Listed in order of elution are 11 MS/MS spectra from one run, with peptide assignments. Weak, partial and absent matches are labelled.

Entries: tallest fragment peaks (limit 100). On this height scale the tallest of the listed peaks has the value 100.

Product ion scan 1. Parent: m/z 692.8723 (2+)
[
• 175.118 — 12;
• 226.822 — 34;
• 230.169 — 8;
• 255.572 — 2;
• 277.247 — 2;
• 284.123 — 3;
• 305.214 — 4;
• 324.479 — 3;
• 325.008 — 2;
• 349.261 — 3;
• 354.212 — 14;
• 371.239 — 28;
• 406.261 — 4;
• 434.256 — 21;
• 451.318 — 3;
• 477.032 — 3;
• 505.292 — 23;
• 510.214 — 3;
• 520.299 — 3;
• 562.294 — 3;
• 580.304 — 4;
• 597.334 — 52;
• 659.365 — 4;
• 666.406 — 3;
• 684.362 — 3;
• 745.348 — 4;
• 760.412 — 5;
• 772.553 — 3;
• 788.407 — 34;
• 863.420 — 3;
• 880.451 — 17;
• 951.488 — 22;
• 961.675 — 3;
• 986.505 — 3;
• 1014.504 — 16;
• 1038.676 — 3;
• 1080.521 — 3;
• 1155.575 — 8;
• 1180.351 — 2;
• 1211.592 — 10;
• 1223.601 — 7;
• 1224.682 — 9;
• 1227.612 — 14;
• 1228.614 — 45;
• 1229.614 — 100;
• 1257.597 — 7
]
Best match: [TMTpro]-EAPGQ[Deamidated]PEPVR - 0.99
Peak labels: 175.118 [y1+] | 371.239 [y3+] | 597.334 [y5+] | 880.451 [y8+] | 951.488 [y9+] | 434.256 [b1+] | 505.292 [b2+] | 659.365 [b4+] | 788.407 [b5+] | 1014.504 [b7+] | 354.212 [y3-NH3+] | 580.304 [y5-NH3+] | 863.420 [y8-NH3+] | 406.261 [a1+] | 760.412 [a5+] | 986.505 [a7+] | 684.362 [precursor-NH3++] | 284.123 [int(PGQ[Deamidated])] | 510.214 [int(PGQ[Deamidated]PE)] | 305.214 [tag ion]

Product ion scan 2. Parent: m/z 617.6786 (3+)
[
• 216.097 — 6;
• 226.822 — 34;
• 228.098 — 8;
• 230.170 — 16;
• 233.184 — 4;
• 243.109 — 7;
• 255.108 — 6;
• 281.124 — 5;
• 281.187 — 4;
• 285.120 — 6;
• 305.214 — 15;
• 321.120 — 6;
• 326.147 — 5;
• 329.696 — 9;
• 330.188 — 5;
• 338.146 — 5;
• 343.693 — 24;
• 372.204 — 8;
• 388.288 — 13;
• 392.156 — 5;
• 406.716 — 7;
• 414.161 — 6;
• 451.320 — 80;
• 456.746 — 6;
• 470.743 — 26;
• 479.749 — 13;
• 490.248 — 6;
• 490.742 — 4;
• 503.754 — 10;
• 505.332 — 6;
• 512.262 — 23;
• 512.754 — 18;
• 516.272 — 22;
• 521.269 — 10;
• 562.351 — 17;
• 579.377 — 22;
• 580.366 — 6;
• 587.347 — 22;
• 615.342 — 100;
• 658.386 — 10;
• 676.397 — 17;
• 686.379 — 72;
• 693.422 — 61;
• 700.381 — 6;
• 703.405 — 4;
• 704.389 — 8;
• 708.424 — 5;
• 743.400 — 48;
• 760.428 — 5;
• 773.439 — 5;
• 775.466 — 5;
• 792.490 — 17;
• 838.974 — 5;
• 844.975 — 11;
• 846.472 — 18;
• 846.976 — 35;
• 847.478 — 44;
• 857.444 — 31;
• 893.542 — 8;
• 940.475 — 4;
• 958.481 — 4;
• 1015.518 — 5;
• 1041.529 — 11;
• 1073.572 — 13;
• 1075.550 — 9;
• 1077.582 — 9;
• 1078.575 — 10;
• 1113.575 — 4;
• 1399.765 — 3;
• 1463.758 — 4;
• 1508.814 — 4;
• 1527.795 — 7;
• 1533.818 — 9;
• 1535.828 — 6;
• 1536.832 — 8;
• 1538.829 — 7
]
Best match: no reliable match

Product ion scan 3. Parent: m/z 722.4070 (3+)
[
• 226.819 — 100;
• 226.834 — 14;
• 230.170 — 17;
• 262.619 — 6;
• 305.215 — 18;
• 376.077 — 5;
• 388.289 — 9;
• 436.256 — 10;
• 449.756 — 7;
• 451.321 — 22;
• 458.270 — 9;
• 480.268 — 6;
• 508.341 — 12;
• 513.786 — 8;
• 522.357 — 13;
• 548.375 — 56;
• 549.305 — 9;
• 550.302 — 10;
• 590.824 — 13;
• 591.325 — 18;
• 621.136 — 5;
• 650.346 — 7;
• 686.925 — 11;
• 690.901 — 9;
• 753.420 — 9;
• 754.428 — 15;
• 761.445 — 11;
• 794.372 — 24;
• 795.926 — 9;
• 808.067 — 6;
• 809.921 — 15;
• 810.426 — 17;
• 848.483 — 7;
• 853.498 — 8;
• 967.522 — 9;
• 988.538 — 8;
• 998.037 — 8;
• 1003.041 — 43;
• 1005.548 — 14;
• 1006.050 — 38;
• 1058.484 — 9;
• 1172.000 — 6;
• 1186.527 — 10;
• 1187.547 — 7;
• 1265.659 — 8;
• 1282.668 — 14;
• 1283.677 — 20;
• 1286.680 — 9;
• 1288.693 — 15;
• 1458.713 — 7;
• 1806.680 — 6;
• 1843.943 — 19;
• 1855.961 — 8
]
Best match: [TMTpro]-VTQAGHQATIVSTDK[TMTpro] picked at isotope +1 - 0.65 or [TMTpro]-VTQAGHQ[Deamidated]ATIVSTDK[TMTpro] - 0.10
Either deamidation, or the instrument picked a heavier isotope.
Peak labels (best match): 451.321 [y1+] | 754.428 [y4+] | 853.498 [y5+] | 761.445 [b5+] | 449.756 [b6++] | 513.786 [b7++] | 549.305 [b8++] | 590.824 [b9-H2O++] | 305.215 [tag ion] | 591.325 [b9-H2O++ M+1]

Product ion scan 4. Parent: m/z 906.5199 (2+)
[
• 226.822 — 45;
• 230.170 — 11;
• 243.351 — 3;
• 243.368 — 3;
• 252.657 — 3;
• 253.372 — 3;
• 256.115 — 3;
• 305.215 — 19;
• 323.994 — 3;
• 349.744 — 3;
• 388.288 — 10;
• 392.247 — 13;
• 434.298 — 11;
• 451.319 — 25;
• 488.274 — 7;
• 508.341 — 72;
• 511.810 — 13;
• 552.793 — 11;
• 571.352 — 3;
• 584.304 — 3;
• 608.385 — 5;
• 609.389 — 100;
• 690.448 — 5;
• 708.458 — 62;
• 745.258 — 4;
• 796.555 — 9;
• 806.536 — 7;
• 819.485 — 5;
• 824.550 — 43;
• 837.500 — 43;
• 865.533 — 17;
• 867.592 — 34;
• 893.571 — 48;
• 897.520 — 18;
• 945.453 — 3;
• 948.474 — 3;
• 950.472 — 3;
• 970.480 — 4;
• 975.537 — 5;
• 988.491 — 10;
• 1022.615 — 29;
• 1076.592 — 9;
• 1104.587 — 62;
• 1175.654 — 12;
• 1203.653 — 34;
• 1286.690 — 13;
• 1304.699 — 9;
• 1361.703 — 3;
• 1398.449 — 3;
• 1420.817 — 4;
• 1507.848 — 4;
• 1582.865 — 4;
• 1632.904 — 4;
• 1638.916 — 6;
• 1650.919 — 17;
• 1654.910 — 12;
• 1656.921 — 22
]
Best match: [TMTpro]-SK[TMTpro]C[Trioxidation]EVTGK[TMTpro] - 0.90
Peak labels: 451.319 [y1+] | 508.341 [y2+] | 609.389 [y3+] | 708.458 [y4+] | 837.500 [y5+] | 988.491 [y6+] | 392.247 [b1+] | 824.550 [b2+] | 975.537 [b3+] | 1104.587 [b4+] | 552.793 [b4++] | 1203.653 [b5+] | 1304.699 [b6+] | 434.298 [y1-NH3+] | 690.448 [y4-H2O+] | 819.485 [y5-H2O+] | 970.480 [y6-H2O+] | 806.536 [b2-H2O+] | 1286.690 [b6-H2O+] | 796.555 [a2+] | 1076.592 [a4+] | 1175.654 [a5+] | 897.520 [precursor-H2O++] | 584.304 [int(K[TMTpro]C[Trioxidation])] | 305.215 [tag ion]

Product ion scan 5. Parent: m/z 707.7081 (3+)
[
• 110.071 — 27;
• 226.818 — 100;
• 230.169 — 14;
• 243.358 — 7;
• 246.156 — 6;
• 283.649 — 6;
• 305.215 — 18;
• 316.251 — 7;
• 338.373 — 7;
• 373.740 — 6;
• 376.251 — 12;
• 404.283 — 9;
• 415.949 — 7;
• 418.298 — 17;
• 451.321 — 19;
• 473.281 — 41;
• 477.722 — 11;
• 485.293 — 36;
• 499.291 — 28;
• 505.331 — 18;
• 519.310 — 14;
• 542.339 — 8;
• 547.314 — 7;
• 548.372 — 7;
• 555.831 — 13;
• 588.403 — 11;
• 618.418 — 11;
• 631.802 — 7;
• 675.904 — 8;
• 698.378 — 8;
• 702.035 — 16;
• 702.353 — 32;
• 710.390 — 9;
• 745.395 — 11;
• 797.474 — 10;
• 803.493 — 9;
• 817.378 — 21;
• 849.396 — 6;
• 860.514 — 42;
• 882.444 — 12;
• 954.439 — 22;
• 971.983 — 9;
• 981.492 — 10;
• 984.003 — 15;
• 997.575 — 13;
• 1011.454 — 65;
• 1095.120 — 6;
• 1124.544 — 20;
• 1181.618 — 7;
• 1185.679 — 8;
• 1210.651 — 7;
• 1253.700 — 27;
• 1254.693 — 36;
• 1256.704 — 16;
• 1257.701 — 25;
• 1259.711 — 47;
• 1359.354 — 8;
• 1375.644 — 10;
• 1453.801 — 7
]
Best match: [TMTpro]-LSIQGGHLGHDNN[Deamidated]GGIAR - 0.98
Peak labels: 246.156 [y2+] | 473.281 [y5+] | 702.353 [y7+] | 817.378 [y8+] | 954.439 [y9+] | 477.722 [y9++] | 1011.454 [y10+] | 1124.544 [y11+] | 1375.644 [y14+] | 418.298 [b1+] | 505.331 [b2+] | 618.418 [b3+] | 803.493 [b5+] | 860.514 [b6+] | 997.575 [b7+] | 499.291 [b7++] | 555.831 [b8++] | 710.390 [b11++] | 547.314 [b8-NH3++] | 702.035 [precursor-NH3+++] | 110.071 [imm(H)] | 305.215 [tag ion]

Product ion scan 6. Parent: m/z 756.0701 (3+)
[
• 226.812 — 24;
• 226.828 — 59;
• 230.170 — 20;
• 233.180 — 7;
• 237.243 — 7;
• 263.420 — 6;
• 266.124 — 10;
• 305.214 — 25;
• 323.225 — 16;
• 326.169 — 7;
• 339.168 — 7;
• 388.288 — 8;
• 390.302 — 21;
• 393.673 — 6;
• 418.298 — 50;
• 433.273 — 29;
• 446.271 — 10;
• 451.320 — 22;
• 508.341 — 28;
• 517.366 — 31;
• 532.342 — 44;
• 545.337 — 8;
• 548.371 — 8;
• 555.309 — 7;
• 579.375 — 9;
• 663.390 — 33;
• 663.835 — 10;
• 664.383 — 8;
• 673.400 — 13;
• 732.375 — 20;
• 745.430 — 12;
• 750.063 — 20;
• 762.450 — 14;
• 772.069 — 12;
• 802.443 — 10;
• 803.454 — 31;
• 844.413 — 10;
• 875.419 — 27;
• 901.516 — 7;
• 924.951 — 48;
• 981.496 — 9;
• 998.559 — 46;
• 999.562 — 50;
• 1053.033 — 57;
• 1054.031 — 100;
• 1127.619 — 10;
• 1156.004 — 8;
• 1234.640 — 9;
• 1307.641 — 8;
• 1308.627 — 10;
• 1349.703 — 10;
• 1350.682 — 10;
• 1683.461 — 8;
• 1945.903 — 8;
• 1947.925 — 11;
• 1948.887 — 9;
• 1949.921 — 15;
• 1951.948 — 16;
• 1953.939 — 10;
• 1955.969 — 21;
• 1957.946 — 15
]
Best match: [TMTpro]-IVGGGDSAAAAEASGFAGK[TMTpro] with a sodium ion in place of a proton (+21.982 Da) (unlocalised) - 0.40
Peak labels: 451.320 [y1+] | 508.341 [y2+] | 579.375 [y3+] | 1234.640 [y10+] | 732.375 [y13++] | 875.419 [y17++] | 924.951 [y18++] | 418.298 [b1+] | 517.366 [b2+] | 803.454 [b6+] | 1307.641 [b12-H2O+] | 390.302 [a1+] | 750.063 [precursor-H2O+++] | 305.214 [tag ion]

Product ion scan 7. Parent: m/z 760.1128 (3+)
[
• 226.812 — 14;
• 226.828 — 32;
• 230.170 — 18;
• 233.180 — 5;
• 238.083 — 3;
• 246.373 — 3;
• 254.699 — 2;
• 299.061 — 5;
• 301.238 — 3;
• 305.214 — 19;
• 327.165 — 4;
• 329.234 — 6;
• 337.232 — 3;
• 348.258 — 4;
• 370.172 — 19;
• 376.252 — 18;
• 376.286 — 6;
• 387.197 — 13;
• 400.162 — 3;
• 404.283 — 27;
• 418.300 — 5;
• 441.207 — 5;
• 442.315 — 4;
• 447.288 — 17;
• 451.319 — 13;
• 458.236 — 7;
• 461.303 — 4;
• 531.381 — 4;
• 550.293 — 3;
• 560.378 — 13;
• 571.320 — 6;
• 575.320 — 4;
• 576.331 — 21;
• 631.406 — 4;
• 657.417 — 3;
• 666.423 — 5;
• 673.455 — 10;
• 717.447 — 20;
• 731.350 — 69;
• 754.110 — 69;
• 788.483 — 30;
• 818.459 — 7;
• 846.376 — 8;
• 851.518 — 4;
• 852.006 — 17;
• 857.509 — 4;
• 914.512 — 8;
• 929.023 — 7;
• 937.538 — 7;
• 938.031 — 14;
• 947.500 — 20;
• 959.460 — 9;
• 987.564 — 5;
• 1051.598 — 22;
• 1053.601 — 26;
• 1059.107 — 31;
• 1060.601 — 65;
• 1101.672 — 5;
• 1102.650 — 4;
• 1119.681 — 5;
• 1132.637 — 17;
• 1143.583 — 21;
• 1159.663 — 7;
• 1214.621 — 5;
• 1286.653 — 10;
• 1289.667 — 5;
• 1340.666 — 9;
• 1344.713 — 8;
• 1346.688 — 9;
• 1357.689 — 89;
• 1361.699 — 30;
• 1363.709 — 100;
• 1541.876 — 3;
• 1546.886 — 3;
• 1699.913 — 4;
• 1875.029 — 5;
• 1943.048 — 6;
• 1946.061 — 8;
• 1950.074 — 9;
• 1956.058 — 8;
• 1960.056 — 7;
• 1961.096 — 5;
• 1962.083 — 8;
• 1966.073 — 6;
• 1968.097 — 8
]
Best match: [TMTpro]-VGDEIEIVGIRP[Oxidation]TQK[TMTpro] - 0.65
Peak labels: 451.319 [y1+] | 1119.681 [y7+] | 666.423 [y9++] | 852.006 [y12++] | 938.031 [y14++] | 404.283 [b1+] | 461.303 [b2+] | 576.331 [b3+] | 818.459 [b5+] | 947.500 [b6+] | 1159.663 [b8+] | 914.512 [b14++] | 1101.672 [y7-H2O+] | 1102.650 [y7-NH3+] | 657.417 [y9-H2O++] | 929.023 [y14-H2O++] | 376.286 [a1+] | 754.110 [precursor-H2O+++] | 305.214 [tag ion]

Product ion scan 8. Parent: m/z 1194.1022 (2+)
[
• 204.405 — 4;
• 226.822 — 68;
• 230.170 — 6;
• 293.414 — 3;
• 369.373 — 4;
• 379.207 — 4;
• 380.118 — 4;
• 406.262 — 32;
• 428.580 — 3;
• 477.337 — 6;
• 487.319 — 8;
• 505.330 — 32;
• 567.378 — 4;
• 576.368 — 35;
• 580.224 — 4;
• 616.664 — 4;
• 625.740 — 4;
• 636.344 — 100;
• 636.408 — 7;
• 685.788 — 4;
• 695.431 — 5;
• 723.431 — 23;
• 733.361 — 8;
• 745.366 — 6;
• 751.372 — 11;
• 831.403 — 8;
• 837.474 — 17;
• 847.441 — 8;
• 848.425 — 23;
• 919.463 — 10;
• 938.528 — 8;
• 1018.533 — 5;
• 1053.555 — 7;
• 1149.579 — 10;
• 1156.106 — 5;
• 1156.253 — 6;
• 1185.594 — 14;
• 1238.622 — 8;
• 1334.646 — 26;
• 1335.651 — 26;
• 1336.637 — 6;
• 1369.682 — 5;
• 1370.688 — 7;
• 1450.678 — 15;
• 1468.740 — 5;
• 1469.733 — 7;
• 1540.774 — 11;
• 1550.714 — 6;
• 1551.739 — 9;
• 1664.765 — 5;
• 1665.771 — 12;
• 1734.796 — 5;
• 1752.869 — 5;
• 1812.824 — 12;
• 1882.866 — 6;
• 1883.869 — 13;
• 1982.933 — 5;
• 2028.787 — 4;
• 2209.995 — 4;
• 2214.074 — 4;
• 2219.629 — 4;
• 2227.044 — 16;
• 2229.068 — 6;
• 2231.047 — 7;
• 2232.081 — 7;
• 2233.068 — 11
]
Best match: [TMTpro]-TVAFNTNGEMVAPN[Deamidated]GSIGFR - 0.99
Peak labels: 379.207 [y3+] | 636.344 [y6+] | 751.372 [y7+] | 848.425 [y8+] | 919.463 [y9+] | 1018.533 [y10+] | 1149.579 [y11+] | 1335.651 [y13+] | 1550.714 [y15+] | 1664.765 [y16+] | 1882.866 [y18+] | 406.262 [b1+] | 505.330 [b2+] | 576.368 [b3+] | 723.431 [b4+] | 837.474 [b5+] | 938.528 [b6+] | 1238.622 [b9+] | 1369.682 [b10+] | 1468.740 [b11+] | 733.361 [y7-H2O+] | 831.403 [y8-NH3+] | 487.319 [b2-H2O+] | 477.337 [a2+] | 1185.594 [precursor-NH3++] | 1370.688 [b10+ M+1] | 1469.733 [b11+ M+1] | 1883.869 [y18+ M+1]

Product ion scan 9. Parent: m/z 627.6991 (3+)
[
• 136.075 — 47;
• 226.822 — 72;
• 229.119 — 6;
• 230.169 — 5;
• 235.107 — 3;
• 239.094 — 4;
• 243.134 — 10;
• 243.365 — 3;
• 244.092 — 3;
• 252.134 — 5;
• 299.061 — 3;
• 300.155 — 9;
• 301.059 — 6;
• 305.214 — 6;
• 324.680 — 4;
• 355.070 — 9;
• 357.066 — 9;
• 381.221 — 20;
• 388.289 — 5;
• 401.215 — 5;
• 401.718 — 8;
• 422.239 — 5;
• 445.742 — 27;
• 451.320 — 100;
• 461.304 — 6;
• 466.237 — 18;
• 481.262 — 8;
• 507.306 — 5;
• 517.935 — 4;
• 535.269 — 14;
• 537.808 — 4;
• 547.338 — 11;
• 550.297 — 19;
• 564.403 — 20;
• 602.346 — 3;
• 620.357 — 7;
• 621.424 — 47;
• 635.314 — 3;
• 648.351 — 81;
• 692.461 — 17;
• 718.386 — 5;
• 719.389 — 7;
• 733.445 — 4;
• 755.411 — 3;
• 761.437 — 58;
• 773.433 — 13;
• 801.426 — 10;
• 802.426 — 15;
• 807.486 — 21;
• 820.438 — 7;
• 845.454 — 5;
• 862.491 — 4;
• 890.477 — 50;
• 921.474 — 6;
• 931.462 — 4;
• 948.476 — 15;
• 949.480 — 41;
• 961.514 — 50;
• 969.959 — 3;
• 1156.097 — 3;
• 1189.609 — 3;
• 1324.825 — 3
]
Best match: [TMTpro]-DS[Formyl]ILEAIDAGIK[TMTpro] - 0.90
Peak labels: 451.320 [y1+] | 564.403 [y2+] | 621.424 [y3+] | 692.461 [y4+] | 807.486 [y5+] | 535.269 [b2+] | 648.351 [b3+] | 761.437 [b4+] | 890.477 [b5+] | 961.514 [b6+] | 620.357 [a3+] | 229.119 [int(S[Formyl]I)] | 243.134 [int(LE)] | 244.092 [int(DAG)] | 300.155 [int(AID)] | 305.214 [tag ion]

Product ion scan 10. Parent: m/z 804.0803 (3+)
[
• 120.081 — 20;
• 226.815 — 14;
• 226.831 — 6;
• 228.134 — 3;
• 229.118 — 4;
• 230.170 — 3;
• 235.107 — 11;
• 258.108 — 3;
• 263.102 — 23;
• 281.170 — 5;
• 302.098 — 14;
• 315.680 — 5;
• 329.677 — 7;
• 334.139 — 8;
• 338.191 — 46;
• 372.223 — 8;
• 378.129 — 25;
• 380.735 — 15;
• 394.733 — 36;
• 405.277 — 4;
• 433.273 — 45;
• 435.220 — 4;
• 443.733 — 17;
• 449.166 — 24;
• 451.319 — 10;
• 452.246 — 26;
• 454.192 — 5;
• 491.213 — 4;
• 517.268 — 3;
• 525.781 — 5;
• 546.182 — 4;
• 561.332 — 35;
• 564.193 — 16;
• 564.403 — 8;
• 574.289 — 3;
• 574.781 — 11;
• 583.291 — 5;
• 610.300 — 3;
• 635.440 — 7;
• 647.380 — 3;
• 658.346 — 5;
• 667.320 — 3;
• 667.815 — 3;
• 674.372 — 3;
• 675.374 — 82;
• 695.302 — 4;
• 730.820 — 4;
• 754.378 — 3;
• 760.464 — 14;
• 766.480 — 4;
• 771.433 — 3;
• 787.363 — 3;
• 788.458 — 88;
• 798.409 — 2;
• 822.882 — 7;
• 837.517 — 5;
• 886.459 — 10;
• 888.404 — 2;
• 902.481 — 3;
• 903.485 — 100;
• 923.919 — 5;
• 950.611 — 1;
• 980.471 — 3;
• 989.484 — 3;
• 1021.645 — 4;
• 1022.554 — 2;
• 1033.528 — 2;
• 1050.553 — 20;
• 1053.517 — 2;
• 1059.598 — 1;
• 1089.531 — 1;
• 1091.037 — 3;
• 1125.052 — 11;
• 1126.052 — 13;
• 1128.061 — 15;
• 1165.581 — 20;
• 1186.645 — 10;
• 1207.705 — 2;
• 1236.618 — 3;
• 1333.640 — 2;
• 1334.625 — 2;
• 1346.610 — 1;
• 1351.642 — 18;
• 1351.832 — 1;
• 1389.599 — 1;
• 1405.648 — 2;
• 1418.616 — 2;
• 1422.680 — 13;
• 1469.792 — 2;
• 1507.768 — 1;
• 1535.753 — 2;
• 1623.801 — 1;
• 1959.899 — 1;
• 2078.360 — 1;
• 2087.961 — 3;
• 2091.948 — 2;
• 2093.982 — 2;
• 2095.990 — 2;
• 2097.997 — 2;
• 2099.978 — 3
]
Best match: [TMTpro]-QQNIDFDADALAMALK[TMTpro] + a calcium ion in place of two protons (+37.947 Da) (site open) - 0.90
Peak labels: 451.319 [y1+] | 564.403 [y2+] | 635.440 [y3+] | 766.480 [y4+] | 837.517 [y5+] | 950.611 [y6+] | 1021.645 [y7+] | 754.378 [y11++] | 989.484 [y15++] | 433.273 [b1+] | 561.332 [b2+] | 675.374 [b3+] | 788.458 [b4+] | 903.485 [b5+] | 1050.553 [b6+] | 1165.581 [b7+] | 1236.618 [b8+] | 1389.599 [b9+] | 1959.899 [b15+] | 980.471 [y15-H2O++] | 658.346 [b3-NH3+] | 771.433 [b4-NH3+] | 886.459 [b5-NH3+] | 1033.528 [b6-NH3+] | 405.277 [a1+] | 647.380 [a3+] | 760.464 [a4+] | 1022.554 [a6+] | 798.409 [precursor-NH3+++] | 228.134 [int(NI)] | 229.118 [int(ID)] | 235.107 [int(DF-CO)] | 263.102 [int(DF)] | 334.139 [int(FDA)] | 378.129 [int(DFD)] | 449.166 [int(DFDA)] | 491.213 [int(IDFD)] | 120.081 [imm(F)]

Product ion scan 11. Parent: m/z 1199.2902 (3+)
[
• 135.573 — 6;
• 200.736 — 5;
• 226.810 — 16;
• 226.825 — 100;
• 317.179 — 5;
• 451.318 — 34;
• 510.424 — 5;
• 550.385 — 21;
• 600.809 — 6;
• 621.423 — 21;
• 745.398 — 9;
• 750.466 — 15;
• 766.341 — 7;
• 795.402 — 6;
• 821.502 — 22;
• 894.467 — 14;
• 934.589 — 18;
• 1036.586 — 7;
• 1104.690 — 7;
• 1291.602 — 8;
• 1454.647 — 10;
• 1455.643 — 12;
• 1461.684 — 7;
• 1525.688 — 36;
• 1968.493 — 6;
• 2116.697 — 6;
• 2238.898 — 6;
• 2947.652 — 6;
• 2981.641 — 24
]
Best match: [TMTpro]-GM[Oxidation]NTAVGD[Dehydrated]EGGYAPNLGSNAEALAVIAEAVK[TMTpro] - 0.25 or [TMTpro]-GM[Oxidation]NTAVGDE[Dehydrated]GGYAPNLGSNAEALAVIAEAVK[TMTpro] - 0.15
Same sequence; the site is what is uncertain.
Peak labels (best match): 451.318 [y1+] | 550.385 [y2+] | 621.423 [y3+] | 750.466 [y4+] | 821.502 [y5+] | 934.589 [y6+] | 1104.690 [y8+] | 795.402 [b5+] | 894.467 [b6+] | 1454.647 [b12+] | 1525.688 [b13+] | 1461.684 [b13-CH4SO+] | 1455.643 [b12+ M+1]

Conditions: Enzyme: trypsin. Acquisition instrument: Orbitrap Fusion Lumos.